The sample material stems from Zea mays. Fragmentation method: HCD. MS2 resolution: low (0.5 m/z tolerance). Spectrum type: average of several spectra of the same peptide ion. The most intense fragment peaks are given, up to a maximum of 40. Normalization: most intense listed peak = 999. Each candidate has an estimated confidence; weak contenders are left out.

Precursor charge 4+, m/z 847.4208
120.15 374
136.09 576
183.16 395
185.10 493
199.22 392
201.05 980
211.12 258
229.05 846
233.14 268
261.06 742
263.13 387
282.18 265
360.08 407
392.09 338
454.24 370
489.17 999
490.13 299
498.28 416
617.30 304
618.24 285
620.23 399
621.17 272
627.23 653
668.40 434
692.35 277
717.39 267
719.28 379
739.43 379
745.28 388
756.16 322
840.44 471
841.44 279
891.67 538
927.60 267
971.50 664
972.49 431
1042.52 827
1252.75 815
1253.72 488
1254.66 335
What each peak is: 136.09 -> Y immonium | 201.05 -> a(2) | 211.12 -> b(2)-H2O | 229.05 -> b(2) | 360.08 -> b(3) | 489.17 -> b(4) | 490.13 -> b(4) M+1 | 498.28 -> y(4) | 620.23 -> b(5) | 668.40 -> y(6) | 719.28 -> b(6) | 739.43 -> y(7) | 840.44 -> y(8) | 841.44 -> y(8) M+1 | 891.67 -> y(18)^2 | 971.50 -> y(9) | 972.49 -> y(9) M+1 | 1042.52 -> y(10) | 1252.75 -> y(12) | 1253.72 -> y(12) M+1
Top hit: DIMEMVAPAGPMYQAGTLSGNPLAMTAGIHTLK (prob. 90%)
Modifications: none; Calculated mass: 3385.6543 Da; Cleavages seen: 13 of 32; Residues the ladder does not order: D1-I2, A7-A15, G16-N21, P22-L23, G28-I29, H30-K33